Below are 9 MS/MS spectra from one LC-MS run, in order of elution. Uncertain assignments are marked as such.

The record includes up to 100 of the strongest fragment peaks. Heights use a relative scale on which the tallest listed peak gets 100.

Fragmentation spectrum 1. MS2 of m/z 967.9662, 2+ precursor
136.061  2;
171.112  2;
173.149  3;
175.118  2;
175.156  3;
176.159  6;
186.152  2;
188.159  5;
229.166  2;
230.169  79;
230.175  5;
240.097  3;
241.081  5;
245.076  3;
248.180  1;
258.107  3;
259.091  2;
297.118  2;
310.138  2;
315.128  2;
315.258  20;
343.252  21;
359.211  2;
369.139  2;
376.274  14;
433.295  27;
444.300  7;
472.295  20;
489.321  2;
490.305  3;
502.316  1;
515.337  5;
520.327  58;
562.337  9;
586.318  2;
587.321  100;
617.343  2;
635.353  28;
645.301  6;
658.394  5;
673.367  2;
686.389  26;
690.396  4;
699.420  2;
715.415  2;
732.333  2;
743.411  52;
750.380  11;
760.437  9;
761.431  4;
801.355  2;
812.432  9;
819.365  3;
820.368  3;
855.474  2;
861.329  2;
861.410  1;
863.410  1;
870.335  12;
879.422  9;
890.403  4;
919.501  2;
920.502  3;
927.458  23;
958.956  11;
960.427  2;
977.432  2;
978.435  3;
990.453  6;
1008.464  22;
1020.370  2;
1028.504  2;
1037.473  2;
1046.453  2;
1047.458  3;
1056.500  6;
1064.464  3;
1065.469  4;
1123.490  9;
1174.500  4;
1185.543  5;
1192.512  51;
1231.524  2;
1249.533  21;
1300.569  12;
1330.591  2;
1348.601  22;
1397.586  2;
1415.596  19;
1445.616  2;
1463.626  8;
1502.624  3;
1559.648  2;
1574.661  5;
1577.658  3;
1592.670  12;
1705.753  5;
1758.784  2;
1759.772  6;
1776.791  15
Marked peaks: 230.169 -> intact tag | 241.081 -> int(EE-18) | 245.076 -> int(ED) | 259.091 -> int(EE) | 315.258 -> a1 | 343.252 -> b1 | 376.274 -> y1 | 433.295 -> y2 | 444.300 -> a2 | 472.295 -> b2 | 502.316 -> y3-18 | 520.327 -> y3 | 587.321 -> b3 | 617.343 -> y4-18 | 635.353 -> y4 | 658.394 -> a4 | 686.389 -> b4 | 715.415 -> a5 | 743.411 -> b5 | 750.380 -> y5 | 812.432 -> b6 | 861.410 -> y6-18 | 879.422 -> y6 | 927.458 -> b7 | 958.956 -> precursor-18(2+) | 990.453 -> y7-18 | 1008.464 -> y7 | 1028.504 -> a8 | 1056.500 -> b8 | 1123.490 -> y8 | 1174.500 -> y9-18 | 1185.543 -> b9 | 1192.512 -> y9 | 1231.524 -> y10-18 | 1249.533 -> y10 | 1300.569 -> b10 | 1330.591 -> y11-18 | 1348.601 -> y11 | 1397.586 -> b11-18 | 1415.596 -> b11 | 1445.616 -> y12-18 | 1463.626 -> y12 | 1502.624 -> b12 | 1559.648 -> b13 | 1574.661 -> y13-18 | 1592.670 -> y13
Top candidate: [TMT6plex]-IEDVGS[Dehydrated]DEEDDSGK[TMT6plex]
Confidence in the match: 90%
Formula: C74[13C]8H129N17[15N]2O34

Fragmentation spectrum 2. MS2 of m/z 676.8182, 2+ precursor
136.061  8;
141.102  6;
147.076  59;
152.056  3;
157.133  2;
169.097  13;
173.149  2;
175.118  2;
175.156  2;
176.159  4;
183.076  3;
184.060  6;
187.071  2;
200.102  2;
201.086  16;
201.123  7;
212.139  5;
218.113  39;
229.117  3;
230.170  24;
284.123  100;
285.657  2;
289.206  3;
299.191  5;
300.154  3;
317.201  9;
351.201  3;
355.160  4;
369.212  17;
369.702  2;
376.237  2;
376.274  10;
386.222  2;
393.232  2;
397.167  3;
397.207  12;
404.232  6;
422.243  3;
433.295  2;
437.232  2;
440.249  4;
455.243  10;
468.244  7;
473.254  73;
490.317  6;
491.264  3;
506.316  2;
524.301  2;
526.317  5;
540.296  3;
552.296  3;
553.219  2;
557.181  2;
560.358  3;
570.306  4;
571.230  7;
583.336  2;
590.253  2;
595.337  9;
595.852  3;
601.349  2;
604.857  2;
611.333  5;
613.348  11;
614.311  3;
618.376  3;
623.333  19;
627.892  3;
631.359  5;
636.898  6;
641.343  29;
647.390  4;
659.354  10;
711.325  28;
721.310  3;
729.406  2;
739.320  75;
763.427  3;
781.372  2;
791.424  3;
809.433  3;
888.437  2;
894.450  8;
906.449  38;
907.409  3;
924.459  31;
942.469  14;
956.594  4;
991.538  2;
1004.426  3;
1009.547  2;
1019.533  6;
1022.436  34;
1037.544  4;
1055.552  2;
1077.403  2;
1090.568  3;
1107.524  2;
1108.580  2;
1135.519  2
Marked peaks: 141.102 -> int(PA-28) | 147.076 -> y1 | 169.097 -> int(PA) | 187.071 -> int(AD) | 200.102 -> y2-18 | 201.086 -> y2-17 | 201.123 -> int(DI-28) | 218.113 -> y2 | 229.117 -> int(DI) | 230.170 -> intact tag | 284.123 -> int(PAD) | 289.206 -> a1 | 300.154 -> int(ADI) | 317.201 -> b1 | 355.160 -> int(APAD) | 376.237 -> a2 | 386.222 -> b2-18 | 397.207 -> int(PADI) | 404.232 -> b2 | 468.244 -> int(PADIA) | 473.254 -> b3-98 | 553.219 -> b3-18 | 570.306 -> b4-98 | 571.230 -> b3 | 614.311 -> y6 | 641.343 -> b5-98 | 711.325 -> a5 | 721.310 -> b5-18 | 739.320 -> b5 | 809.433 -> b7-98 | 907.409 -> b7 | 924.459 -> b8-98 | 1004.426 -> b8-18 | 1022.436 -> b8 | 1037.544 -> b9-98 | 1107.524 -> a9 | 1108.580 -> b10-98 | 1135.519 -> b9
Top candidate: [TMT6plex]-SSS[Phospho]PAPADIAQ
Confidence in the match: 98%
Formula: C51[13C]4H91N13[15N]O23P; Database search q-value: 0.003; Protein match: Ras GTPase-activating protein-binding protein 1 (G3BP1, Q13283)

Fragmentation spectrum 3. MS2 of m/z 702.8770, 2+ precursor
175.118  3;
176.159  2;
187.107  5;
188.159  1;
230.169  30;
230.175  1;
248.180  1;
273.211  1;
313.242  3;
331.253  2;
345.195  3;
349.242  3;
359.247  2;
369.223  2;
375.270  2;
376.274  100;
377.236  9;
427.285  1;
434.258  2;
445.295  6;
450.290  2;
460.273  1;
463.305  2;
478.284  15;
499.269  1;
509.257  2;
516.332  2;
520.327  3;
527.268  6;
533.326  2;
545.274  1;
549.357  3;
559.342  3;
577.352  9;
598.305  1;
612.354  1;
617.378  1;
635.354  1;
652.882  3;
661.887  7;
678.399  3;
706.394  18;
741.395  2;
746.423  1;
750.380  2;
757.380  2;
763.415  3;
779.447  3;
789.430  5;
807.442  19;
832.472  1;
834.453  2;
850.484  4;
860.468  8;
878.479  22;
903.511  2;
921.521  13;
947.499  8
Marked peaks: 230.169 -> intact tag | 349.242 -> a1 | 359.247 -> y1-17 | 376.274 -> y1 | 377.236 -> b1 | 450.290 -> a2 | 460.273 -> b2-18 | 478.284 -> b2 | 509.257 -> y2-18 | 527.268 -> y2 | 549.357 -> a3 | 559.342 -> b3-18 | 577.352 -> b3 | 598.305 -> y3 | 678.399 -> a4 | 706.394 -> b4 | 779.447 -> a5 | 789.430 -> b5-18 | 807.442 -> b5 | 850.484 -> a6 | 860.468 -> b6-18 | 878.479 -> b6
Top candidate: [TMT6plex]-FTVETAC[Trioxidation]K[TMT6plex]
Confidence in the match: 90%
Formula: C55[13C]8H103N11[15N]2O20S; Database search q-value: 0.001; Protein match: DNA topoisomerase 2-beta (TOP2B, Q02880)

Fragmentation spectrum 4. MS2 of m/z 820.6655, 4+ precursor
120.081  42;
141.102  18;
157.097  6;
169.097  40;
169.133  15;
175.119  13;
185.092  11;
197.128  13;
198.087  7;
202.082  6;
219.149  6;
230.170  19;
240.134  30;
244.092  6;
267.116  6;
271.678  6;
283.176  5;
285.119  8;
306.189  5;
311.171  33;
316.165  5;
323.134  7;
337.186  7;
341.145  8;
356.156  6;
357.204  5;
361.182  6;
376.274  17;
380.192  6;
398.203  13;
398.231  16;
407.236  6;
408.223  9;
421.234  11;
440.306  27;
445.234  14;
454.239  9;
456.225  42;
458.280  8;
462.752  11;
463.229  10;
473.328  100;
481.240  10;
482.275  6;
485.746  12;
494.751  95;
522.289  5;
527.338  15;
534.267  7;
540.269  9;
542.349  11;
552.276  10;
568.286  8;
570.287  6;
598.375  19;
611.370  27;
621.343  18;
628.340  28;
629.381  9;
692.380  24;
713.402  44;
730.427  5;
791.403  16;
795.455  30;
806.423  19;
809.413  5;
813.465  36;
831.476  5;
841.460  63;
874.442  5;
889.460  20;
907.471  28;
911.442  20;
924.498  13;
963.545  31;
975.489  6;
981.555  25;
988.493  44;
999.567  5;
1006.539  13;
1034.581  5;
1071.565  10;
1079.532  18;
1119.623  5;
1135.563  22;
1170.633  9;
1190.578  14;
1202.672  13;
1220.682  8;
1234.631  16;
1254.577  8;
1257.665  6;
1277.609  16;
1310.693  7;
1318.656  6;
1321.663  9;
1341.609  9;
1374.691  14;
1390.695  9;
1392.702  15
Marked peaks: 120.081 -> imm(F) | 230.170 -> intact tag | 240.134 -> int(APA) | 271.678 -> y3-98(2+) | 311.171 -> int(PVN) | 337.186 -> int(PAAP) | 376.274 -> y1 | 398.203 -> int(PVNS) | 407.236 -> y6-98(2+) | 408.223 -> int(PAAPA) | 440.306 -> b2 | 456.225 -> y6(2+) | 473.328 -> y2 | 527.338 -> b3 | 540.269 -> y8(2+) | 542.349 -> y3-98 | 570.287 -> int(PVNSTA) | 598.375 -> b4 | 629.381 -> y4-98 | 713.402 -> b5 | 813.465 -> y6-98 | 841.460 -> b6 | 911.442 -> y6 | 924.498 -> b7-64 | 981.555 -> y8-98 | 988.493 -> b7 | 1071.565 -> b8-64 | 1079.532 -> y8 | 1135.563 -> b8 | 1170.633 -> b9-64 | 1220.682 -> y11-98 | 1234.631 -> b9 | 1257.665 -> b10-64 | 1318.656 -> y11 | 1321.663 -> b10 | 1374.691 -> b11-18 | 1392.702 -> b11
Top candidate: [TMT6plex]-PISADQM[Oxidation]FVSAPVNSTAPAAPAPSSS[Phospho]PK[TMT6plex]
Confidence in the match: 98%
Formula: C135[13C]8H230N33[15N]2O48PS; Protein match: Zinc finger protein 592 (ZNF592, Q92610)

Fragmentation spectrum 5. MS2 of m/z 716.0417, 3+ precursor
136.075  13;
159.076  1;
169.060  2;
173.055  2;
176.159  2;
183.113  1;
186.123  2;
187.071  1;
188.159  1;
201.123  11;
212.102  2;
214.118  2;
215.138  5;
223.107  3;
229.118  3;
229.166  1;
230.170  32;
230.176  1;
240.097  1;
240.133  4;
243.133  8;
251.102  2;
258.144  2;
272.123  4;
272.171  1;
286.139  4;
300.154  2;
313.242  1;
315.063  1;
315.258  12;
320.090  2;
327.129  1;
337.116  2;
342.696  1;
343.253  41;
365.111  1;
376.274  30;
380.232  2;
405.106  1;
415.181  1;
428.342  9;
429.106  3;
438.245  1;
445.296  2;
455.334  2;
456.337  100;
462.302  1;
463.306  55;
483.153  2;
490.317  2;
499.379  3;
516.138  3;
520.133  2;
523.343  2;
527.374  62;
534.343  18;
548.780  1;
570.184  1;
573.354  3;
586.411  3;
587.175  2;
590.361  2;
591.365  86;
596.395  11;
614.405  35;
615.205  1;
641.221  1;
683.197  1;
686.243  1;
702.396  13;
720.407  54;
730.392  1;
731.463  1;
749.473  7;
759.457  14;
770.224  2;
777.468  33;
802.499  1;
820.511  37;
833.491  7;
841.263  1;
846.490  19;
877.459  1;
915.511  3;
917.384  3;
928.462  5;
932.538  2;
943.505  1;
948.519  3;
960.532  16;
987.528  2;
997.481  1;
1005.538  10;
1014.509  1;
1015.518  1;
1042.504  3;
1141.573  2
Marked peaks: 136.075 -> imm(Y) | 159.076 -> int(AS) | 169.060 -> int(EG-18) | 173.055 -> int(GD) | 186.123 -> int(NV-28) | 187.071 -> int(EG) | 201.123 -> int(DI-28) | 214.118 -> int(NV) | 215.138 -> int(IE-28) | 223.107 -> int(SY-28) | 229.118 -> int(DI) | 230.170 -> intact tag | 243.133 -> int(IE) | 251.102 -> int(SY) | 272.123 -> int(VGD) | 286.139 -> int(GDI) | 300.154 -> int(IEG) | 315.063 -> int(YC[Trioxidation]) | 315.258 -> a1 | 343.253 -> b1 | 365.111 -> int(C[Trioxidation]NV) | 376.274 -> y1 | 415.181 -> int(GDIE) | 428.342 -> a2 | 429.106 -> int(YC[Trioxidation]N) | 445.296 -> y2-18 | 456.337 -> b2 | 463.306 -> y2 | 499.379 -> a3 | 516.138 -> int(SYC[Trioxidation]N) | 527.374 -> b3 | 534.343 -> y3 | 573.354 -> y4-18 | 586.411 -> a4 | 591.365 -> y4 | 596.395 -> b4-18 | 614.405 -> b4 | 702.396 -> y5-18 | 720.407 -> y5 | 749.473 -> a5 | 759.457 -> b5-18 | 777.468 -> b5 | 833.491 -> y6 | 928.462 -> b6 | 948.519 -> y7 | 987.528 -> y8-18 | 1005.538 -> y8 | 1014.509 -> a7 | 1042.504 -> b7 | 1141.573 -> b8
Top candidate: [TMT6plex]-LIASYC[Trioxidation]NVGDIEGASK[TMT6plex]
Confidence in the match: 90%
Formula: C86[13C]8H154N20[15N]2O32S; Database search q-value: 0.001; Protein match: Leucine-rich PPR motif-containing protein, mitochondrial (LRPPRC, P42704)

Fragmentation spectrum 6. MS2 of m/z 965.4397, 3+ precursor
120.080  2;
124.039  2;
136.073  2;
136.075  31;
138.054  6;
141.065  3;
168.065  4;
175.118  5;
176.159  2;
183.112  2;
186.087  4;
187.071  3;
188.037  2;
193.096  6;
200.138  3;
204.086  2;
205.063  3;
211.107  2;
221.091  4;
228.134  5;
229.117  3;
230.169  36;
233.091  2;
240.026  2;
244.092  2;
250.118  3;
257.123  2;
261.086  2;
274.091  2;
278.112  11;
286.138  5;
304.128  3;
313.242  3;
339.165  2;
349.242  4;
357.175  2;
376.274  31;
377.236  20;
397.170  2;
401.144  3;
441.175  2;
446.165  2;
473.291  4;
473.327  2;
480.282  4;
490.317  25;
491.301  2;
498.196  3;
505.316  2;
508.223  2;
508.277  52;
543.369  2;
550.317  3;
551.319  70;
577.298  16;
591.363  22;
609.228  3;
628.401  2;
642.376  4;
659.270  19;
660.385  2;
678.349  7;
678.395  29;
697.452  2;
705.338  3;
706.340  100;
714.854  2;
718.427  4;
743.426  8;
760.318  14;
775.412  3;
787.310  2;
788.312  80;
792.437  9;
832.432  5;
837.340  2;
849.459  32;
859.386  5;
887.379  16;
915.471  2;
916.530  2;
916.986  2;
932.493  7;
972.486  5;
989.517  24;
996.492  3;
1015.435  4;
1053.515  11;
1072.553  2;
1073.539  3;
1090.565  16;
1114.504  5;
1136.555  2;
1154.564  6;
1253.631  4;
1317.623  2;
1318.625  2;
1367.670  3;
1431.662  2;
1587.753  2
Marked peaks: 120.080 -> imm(F) | 136.075 -> imm(Y) | 187.071 -> int(EG) | 193.096 -> int(GY-28) | 200.138 -> int(VQ-28) | 205.063 -> int(GM[Oxidation]) | 211.107 -> int(EV-18) | 221.091 -> int(GY) | 228.134 -> int(VQ) | 229.117 -> int(EV) | 230.169 -> intact tag | 250.118 -> int(YN-28) | 278.112 -> int(YN) | 286.138 -> int(VEG) | 339.165 -> int(EVQ-18) | 349.242 -> a1 | 357.175 -> int(EVQ) | 376.274 -> y1 | 377.236 -> b1 | 441.175 -> int(YNY) | 473.291 -> y2-17 | 480.282 -> a2 | 490.317 -> y2 | 498.196 -> int(GYNY) | 508.277 -> b2 | 591.363 -> y3 | 659.270 -> b3 | 660.385 -> y4-18 | 678.395 -> y4 | 760.318 -> a4 | 775.412 -> y5-17 | 788.312 -> b4 | 792.437 -> y5 | 832.432 -> y6-17 | 849.459 -> y6 | 859.386 -> a5 | 887.379 -> b5 | 932.493 -> y7-64 | 989.517 -> y8-64 | 996.492 -> y7 | 1015.435 -> b6 | 1053.515 -> y8 | 1090.565 -> y9-64 | 1114.504 -> b7 | 1136.555 -> y9-18 | 1154.564 -> y9 | 1253.631 -> y10-64 | 1317.623 -> y10 | 1318.625 -> y10 M+1 | 1367.670 -> y11-64 | 1431.662 -> y11 | 1587.753 -> y13-64
Top candidate: [TMT6plex]-FMC[Trioxidation]EVQVEGYNYTGM[Oxidation]GNSTNK[TMT6plex]
Confidence in the match: 90%
Formula: C116[13C]8H190N28[15N]2O43S3; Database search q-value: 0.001; Protein match: ATP-dependent RNA helicase A (DHX9, Q08211)

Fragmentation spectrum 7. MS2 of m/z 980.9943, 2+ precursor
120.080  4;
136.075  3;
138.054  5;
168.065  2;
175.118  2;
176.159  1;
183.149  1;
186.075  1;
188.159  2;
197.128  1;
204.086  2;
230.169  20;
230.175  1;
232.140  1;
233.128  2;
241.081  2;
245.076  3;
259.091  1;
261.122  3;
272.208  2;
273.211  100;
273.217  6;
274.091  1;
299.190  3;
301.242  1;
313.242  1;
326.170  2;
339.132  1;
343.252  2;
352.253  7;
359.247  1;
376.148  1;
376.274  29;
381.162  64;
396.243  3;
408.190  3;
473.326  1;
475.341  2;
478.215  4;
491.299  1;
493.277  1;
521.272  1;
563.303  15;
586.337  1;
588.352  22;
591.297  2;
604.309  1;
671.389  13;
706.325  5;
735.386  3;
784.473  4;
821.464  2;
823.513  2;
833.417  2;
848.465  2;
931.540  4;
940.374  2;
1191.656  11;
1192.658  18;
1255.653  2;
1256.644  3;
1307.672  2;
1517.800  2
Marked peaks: 120.080 -> imm(F) | 136.075 -> imm(Y) | 230.169 -> intact tag | 326.170 -> int(PLD) | 359.247 -> y1-17 | 376.148 -> int(DPY) | 376.274 -> y1 | 381.162 -> b1 | 408.190 -> int(PYF) | 478.215 -> b2 | 491.299 -> y2 | 521.272 -> int(PYFI) | 563.303 -> a3 | 588.352 -> y3 | 591.297 -> b3 | 671.389 -> y4-64 | 706.325 -> b4 | 735.386 -> y4 | 784.473 -> y5-64 | 848.465 -> y5 | 931.540 -> y6-64 | 1191.656 -> y8-64 | 1255.653 -> y8
Top candidate: [TMT6plex]-C[Trioxidation]PLDPYFIM[Oxidation]PDK[TMT6plex]
Confidence in the match: 90%
Formula: C83[13C]8H139N15[15N]2O26S2; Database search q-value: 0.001; Protein match: DNA replication licensing factor MCM5 (MCM5, P33992)

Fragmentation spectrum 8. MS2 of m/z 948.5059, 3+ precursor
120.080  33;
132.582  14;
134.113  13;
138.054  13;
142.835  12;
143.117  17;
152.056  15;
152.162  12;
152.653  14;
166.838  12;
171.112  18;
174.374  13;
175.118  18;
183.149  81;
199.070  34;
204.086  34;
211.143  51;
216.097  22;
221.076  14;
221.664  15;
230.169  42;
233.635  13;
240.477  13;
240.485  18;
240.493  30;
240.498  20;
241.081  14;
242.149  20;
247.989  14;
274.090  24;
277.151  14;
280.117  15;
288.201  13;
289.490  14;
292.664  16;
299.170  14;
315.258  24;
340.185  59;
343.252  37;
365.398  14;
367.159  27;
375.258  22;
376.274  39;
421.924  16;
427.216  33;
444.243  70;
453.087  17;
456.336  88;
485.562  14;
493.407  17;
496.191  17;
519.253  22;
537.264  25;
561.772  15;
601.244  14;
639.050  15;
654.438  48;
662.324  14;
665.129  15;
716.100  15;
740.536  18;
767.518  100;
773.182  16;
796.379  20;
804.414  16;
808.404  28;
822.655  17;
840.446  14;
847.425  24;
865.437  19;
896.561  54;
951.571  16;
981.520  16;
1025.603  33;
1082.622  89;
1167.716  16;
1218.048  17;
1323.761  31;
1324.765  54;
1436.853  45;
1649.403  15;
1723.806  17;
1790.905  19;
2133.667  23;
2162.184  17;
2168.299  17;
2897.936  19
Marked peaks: 230.169 -> intact tag | 299.170 -> int(GLQ) | 315.258 -> a1 | 340.185 -> int(PLE) | 343.252 -> b1 | 427.216 -> y4-18 | 456.336 -> b2 | 654.438 -> b4 | 767.518 -> b5 | 896.561 -> b6 | 1025.603 -> b7 | 1082.622 -> b8 | 1323.761 -> b10 | 1436.853 -> b11
Top candidate: [TMT6plex]-IIPTLEEGLQLPS[Phospho]PTATSQLPLES
Confidence in the match: 55%
Could also be: [TMT6plex]-IIPTLEEGLQLPSPTATS[Phospho]QLPLES - 15%; [TMT6plex]-IIPTLEEGLQLPSPT[Phospho]ATSQLPLES - 5%; [TMT6plex]-IIPTLEEGLQLPSPTAT[Phospho]SQLPLES - 5%
The peaks do not settle the modification site.

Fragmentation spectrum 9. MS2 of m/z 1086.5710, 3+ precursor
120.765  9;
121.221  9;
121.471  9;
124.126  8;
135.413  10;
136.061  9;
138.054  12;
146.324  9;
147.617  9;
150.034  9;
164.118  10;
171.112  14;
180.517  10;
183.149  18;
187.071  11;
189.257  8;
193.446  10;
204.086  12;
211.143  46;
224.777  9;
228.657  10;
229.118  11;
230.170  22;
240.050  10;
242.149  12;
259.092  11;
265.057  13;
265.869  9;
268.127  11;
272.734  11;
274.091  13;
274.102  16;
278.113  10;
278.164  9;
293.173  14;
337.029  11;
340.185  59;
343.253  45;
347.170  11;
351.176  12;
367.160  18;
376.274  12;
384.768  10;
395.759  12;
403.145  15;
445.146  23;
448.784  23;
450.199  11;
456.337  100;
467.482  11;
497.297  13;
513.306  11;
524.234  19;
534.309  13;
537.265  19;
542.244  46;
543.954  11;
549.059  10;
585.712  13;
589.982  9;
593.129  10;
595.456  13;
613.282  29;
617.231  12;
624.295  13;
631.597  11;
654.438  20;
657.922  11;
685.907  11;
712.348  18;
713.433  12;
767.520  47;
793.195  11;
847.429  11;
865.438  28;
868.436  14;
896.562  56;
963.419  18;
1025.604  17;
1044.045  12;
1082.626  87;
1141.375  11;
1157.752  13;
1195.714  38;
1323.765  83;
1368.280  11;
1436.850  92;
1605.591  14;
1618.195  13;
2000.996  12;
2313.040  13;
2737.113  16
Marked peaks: 229.118 -> y2-18 | 230.170 -> intact tag | 274.102 -> int(SDA) | 340.185 -> int(PLE) | 343.253 -> b1 | 403.145 -> int(ESDA) | 456.337 -> b2 | 542.244 -> int(PLESD) | 613.282 -> int(PLESDA) | 654.438 -> b4 | 767.520 -> b5 | 896.562 -> b6 | 1025.604 -> b7 | 1082.626 -> b8 | 1195.714 -> b9 | 1323.765 -> b10 | 1436.850 -> b11
Top candidate: [TMT6plex]-IIPTLEEGLQLPS[Phospho]PTATSQLPLESDAVE
Confidence in the match: 45%
Could also be: [TMT6plex]-IIPTLEEGLQLPSPTATSQLPLES[Phospho]DAVE - 25%; [TMT6plex]-IIPTLEEGLQLPSPTATS[Phospho]QLPLESDAVE - 10%
The peaks do not settle the modification site.

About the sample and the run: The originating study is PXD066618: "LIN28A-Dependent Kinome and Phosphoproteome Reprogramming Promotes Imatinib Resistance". organism=Homo sapiens. Digestion protease: trypsin. The measurements used Q Exactive Plus as the mass spectrometer and HCD for fragmentation.